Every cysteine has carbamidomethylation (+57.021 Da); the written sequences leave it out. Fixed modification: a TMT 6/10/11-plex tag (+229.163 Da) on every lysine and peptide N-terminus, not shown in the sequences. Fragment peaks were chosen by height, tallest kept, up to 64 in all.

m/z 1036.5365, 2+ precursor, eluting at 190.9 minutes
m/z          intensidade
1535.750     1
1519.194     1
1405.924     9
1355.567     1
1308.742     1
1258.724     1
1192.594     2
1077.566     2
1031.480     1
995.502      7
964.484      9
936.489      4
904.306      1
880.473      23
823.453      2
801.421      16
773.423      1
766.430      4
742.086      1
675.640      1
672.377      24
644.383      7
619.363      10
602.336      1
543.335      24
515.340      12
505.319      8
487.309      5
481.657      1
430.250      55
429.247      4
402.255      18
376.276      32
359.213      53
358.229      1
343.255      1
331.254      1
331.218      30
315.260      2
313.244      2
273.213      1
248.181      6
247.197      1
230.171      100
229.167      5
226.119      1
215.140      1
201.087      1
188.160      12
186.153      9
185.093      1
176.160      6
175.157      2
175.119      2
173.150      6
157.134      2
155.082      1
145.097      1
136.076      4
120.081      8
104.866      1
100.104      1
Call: EALEEYLDGGFNEK
P(correct): 0.99
Chemical formula: C87[13C]8H144N18[15N]2O31; Theoretical neutral mass: 2071.0515 Da; Precursor mass error: +3.3 ppm; Intensity explained: 83%; Cleavages seen: 13 of 13; From protein: Cytochrome c-553 (EMIHUDRAFT_417816, R1FQX8); Protein's organism: Emiliania huxleyi; Neutral mass: 2071.058 Da
Assigned peaks: 230.171 = whole tag, 430.250 = b2, 359.213 = b1, 376.276 = y1, 331.218 = a1, 543.335 = b3, 672.377 = b4, 880.473 = y6, 402.255 = a2, 801.421 = b5, 515.340 = a3, 619.363 = y3, 964.484 = b6, 120.081 = immonium F, 505.319 = y2, 995.502 = y7, 644.383 = a4, 487.309 = y2-H2O, 136.076 = immonium Y, 766.430 = y4, 936.489 = a6, 1077.566 = b7, 1192.594 = b8, 823.453 = y5, 773.423 = a5, 602.336 = y3-NH3

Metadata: Species: Emiliania huxleyi. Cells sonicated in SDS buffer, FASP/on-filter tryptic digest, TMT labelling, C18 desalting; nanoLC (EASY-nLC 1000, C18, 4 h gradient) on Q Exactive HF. The peptides result from digestion with trypsin. Instrument: Q Exactive HF, HCD.